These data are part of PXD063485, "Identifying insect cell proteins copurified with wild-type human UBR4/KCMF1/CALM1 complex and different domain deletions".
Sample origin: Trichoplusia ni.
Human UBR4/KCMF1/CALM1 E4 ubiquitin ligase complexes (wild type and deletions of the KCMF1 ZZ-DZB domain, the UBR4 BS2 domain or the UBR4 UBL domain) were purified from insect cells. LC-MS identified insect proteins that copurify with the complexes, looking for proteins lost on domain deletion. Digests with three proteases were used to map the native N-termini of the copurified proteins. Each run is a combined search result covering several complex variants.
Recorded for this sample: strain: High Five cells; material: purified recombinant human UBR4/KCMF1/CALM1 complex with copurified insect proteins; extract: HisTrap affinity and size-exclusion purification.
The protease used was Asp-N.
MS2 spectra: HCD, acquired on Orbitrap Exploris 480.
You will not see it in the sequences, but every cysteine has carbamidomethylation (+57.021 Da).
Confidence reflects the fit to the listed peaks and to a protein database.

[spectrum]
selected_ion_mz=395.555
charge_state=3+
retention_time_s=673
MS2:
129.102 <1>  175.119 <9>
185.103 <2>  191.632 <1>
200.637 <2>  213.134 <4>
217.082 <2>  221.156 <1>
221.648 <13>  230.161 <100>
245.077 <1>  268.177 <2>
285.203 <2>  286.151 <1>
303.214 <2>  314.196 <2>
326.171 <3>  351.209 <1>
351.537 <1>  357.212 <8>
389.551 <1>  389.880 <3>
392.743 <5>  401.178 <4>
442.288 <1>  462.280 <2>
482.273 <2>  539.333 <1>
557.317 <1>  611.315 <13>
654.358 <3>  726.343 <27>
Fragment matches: y1 = 175.119 | y3++ = 230.161 | y6++ = 392.743 | y8+++ = 357.212 | b2 = 245.077 | b3 = 401.178 | b5 = 611.315 | b6 = 726.343 | y2-NH3 = 314.196 | y3-NH3 = 442.288 | y3-NH3++ = 221.648 | y4-NH3 = 557.317 | y7-NH3++ = 462.280 | a2 = 217.082 | parent-H2O+++ = 389.551 | parent-NH3+++ = 389.880 | internal KR = 285.203 | internal ER = 286.151 | internal PID = 326.171 | internal RPID = 482.273
Shortlist:
* DERPIDKRR: confident, 99%
Mods: none | Calculated mass: 1183.6422 Da | Share of listed intensity explained: 90% | Source protein: Venom dipeptidyl peptidase 4 (LOC113501552, A0A7E5WD01) | Location: 763-771 | Protein's organism: Trichoplusia ni | Cleavage: one end was not made by the enzyme